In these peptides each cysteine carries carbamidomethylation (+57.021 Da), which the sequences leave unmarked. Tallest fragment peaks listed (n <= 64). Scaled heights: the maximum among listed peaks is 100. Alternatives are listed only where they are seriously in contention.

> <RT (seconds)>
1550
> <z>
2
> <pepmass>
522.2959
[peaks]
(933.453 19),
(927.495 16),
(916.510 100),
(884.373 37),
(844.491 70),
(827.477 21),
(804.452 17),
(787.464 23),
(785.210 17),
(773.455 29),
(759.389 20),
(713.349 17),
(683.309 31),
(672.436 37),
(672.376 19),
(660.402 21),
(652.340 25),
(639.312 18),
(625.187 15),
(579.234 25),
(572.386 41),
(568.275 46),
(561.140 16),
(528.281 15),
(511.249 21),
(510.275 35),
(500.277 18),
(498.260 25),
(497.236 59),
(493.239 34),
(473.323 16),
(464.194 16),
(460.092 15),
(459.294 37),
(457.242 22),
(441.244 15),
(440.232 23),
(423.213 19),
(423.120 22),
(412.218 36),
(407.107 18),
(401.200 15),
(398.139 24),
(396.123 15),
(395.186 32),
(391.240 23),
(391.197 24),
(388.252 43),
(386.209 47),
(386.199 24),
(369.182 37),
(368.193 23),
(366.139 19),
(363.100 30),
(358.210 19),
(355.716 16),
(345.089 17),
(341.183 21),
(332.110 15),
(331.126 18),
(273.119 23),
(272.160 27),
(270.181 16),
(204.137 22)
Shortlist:
  AQANSLAALGK (prob. 99%)
Modifications: none
Formula: C44H78N14O15
Calculated monoisotopic mass: 1042.5771 Da
Cleavages seen: 6 of 10
From protein: Fructose-bisphosphate aldolase (aldocb, A0A8C9YZX1)
Protein positions: 365-375
Order not fixed by the main ion series: A1-Q2, N4-S5, A8-L9, G10-K11
Identified fragments: 844.49: y9, 568.28: b6-NH3, 388.25: y4, 572.39: y6, 459.29: y5, 773.46: y8, 204.14: y2, 827.48: y9-NH3, 639.31: b7-NH3

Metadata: Protease used: trypsin. Analysis was carried out on timsTOF Pro.